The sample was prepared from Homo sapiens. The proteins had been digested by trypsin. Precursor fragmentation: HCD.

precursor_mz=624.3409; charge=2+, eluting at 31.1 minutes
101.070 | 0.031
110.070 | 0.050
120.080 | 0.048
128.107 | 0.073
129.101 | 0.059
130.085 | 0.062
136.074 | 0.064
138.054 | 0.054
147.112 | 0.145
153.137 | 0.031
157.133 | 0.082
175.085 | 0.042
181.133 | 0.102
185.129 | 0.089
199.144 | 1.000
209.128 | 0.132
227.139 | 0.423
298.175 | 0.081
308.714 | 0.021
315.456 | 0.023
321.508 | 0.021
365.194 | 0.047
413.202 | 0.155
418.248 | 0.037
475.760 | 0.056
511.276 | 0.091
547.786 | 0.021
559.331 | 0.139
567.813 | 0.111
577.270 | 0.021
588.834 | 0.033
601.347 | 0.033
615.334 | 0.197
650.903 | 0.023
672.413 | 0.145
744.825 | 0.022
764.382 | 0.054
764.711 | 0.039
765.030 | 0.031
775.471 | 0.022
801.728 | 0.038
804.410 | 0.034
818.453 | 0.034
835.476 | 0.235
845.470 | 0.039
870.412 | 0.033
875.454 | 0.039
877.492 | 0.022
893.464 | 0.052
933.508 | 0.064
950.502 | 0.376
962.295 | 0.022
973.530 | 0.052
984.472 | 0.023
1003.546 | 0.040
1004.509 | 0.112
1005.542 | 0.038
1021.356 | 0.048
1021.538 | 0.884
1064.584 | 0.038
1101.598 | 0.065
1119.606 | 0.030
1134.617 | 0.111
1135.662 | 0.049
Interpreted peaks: immonium Q = 101.07, y1-H2O = 129.10, y1-NH3 = 130.09, immonium Y = 136.07, y1 = 147.11, LA-CO internal = 157.13, LA internal = 185.13, a2 = 199.14, b2-H2O = 209.13, b2 = 227.14, b3 = 298.18, b4 = 413.20, y7^2 = 475.76, y8^2 = 511.28, y4 = 559.33, y9^2 = 567.81, precursor-H2O^2 = 615.33, y5 = 672.41, y6-NH3 = 818.45, y6 = 835.48, y7 = 950.50, y8-NH3 = 1004.51, y8 = 1021.54, y9 = 1134.62
What it could be:
1. [Acetyl]-ALADYIRQQK 99%
Modifications: acetylation on the N-terminus | Theoretical neutral mass: 1246.6670 Da | Intensity explained: 75% | Protein: Endoplasmic reticulum resident protein 44 (ERP44, Q9BS26) | Protein positions: 131-140